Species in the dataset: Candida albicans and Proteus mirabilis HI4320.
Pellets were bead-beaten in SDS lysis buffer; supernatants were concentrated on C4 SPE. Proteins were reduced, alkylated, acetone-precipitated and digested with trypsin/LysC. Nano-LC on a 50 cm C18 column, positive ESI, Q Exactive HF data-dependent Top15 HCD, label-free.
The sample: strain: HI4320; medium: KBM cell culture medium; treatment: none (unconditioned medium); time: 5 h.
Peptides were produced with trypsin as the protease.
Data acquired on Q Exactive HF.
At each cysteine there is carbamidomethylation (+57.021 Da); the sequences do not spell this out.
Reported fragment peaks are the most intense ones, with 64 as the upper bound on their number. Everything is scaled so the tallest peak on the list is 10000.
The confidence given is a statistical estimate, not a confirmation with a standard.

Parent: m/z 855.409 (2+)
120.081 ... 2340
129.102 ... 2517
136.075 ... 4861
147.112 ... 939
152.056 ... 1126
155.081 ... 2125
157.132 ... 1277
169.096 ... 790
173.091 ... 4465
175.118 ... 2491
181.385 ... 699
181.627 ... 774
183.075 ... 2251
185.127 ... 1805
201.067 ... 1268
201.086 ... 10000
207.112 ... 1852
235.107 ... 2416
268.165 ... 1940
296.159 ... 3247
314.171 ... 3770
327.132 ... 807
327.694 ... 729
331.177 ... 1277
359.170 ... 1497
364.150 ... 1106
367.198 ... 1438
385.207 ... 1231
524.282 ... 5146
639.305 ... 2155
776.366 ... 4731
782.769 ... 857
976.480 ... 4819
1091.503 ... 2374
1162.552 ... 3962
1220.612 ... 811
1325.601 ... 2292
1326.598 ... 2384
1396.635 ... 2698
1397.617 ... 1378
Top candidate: EAIAYADSIHDYVSR - 99%
PTMs: none; Chemical formula: C75H112N20O26; Bonds covered: 10 of 14; Protein match: Bacterioferritin (bfr, B4F1I2); Protein positions: 103-117; Protein's organism: Proteus mirabilis; Measured neutral mass: 1708.803 Da; Order not fixed by the main ion series: E1-A2, S8-I9, Y12-S14
Fragment annotation:
120.081 ... 2340 <?>
129.102 ... 2517 <?>
136.075 ... 4861 <imm. Y>
147.112 ... 939 <?>
152.056 ... 1126 <?>
155.081 ... 2125 <?>
157.132 ... 1277 <AI-CO internal>
169.096 ... 790 <?>
173.091 ... 4465 <a2>
175.118 ... 2491 <y1>
181.385 ... 699 <?>
181.627 ... 774 <?>
183.075 ... 2251 <b2-H2O>
185.127 ... 1805 <AI internal>
201.067 ... 1268 <?>
201.086 ... 10000 <b2>
207.112 ... 1852 <AY-CO internal>
235.107 ... 2416 <AY internal>
268.165 ... 1940 <?>
296.159 ... 3247 <b3-H2O>
314.171 ... 3770 <b3>
327.132 ... 807 <?>
327.694 ... 729 <?>
331.177 ... 1277 <?>
359.170 ... 1497 <?>
364.150 ... 1106 <?>
367.198 ... 1438 <b4-H2O>
385.207 ... 1231 <b4>
524.282 ... 5146 <y4>
639.305 ... 2155 <y5>
776.366 ... 4731 <y6>
782.769 ... 857 <?>
976.480 ... 4819 <y8>
1091.503 ... 2374 <y9>
1162.552 ... 3962 <y10>
1220.612 ... 811 <?>
1325.601 ... 2292 <y11>
1326.598 ... 2384 <y11 isotope>
1396.635 ... 2698 <y12>
1397.617 ... 1378 <?>